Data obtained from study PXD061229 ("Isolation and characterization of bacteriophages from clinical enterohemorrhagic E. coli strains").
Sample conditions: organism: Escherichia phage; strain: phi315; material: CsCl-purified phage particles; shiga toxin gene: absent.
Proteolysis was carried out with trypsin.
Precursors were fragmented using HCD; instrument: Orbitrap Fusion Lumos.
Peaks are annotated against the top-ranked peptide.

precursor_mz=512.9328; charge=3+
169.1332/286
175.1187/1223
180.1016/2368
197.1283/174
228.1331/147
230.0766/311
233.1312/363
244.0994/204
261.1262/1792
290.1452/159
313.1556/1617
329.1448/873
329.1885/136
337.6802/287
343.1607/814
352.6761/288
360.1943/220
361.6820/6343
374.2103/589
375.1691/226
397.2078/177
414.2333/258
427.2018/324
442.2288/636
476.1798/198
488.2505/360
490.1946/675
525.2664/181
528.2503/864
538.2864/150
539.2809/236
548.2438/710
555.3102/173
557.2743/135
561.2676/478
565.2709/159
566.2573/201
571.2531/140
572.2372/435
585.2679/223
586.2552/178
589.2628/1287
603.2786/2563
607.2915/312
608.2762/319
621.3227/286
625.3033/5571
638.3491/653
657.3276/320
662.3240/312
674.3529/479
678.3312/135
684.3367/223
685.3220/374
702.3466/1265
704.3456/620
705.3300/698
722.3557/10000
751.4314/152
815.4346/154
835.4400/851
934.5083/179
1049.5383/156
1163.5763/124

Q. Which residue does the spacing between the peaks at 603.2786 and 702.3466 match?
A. Gap of 99.0680 observed, consistent with residue mass 99.0684 for valine (V).

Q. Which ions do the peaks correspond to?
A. [(175.1187, "y1"), (290.1452, "y2"), (427.2018, "y3"), (528.2503, "y4"), (625.3033, "y5"), (313.1556, "y5^2"), (722.3557, "y6"), (361.6820, "y6^2"), (835.4400, "y7"), (934.5083, "y8"), (1049.5383, "y9"), (525.2664, "y9^2"), (1163.5763, "y10"), (261.1262, "b2"), (374.2103, "b3"), (488.2505, "b4"), (603.2786, "b5"), (702.3466, "b6"), (815.4346, "b7"), (607.2915, "y5-18"), (608.2762, "y5-17"), (704.3456, "y6-18"), (705.3300, "y6-17"), (352.6761, "y6-18^2"), (197.1283, "b2-64"), (539.2809, "b5-64"), (585.2679, "b5-18"), (586.2552, "b5-17"), (638.3491, "b6-64"), (684.3367, "b6-18"), (685.3220, "b6-17"), (751.4314, "b7-64"), (233.1312, "a2"), (674.3529, "a6"), (228.1331, "IN internal"), (230.0766, "ND internal"), (329.1448, "NDV internal"), (343.1607, "IND internal"), (375.1691, "M(ox)IN internal"), (442.2288, "INDV internal"), (490.1946, "M(ox)IND internal"), (548.2438, "PPTHD internal")]

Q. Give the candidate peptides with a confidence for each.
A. IM(ox)INDVLPPTHDR (very high, 99%)

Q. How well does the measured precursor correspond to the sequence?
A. Calculation gives m/z 512.9328, hence an error of 0.0 ppm.

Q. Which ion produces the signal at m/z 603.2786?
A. The signal at m/z 603.2786 corresponds to b5, namely the first 5 residues (IMIND), charge 1+.

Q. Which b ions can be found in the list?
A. b2, b3, b4, b5, b6 and b7.

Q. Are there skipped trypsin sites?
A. No, none.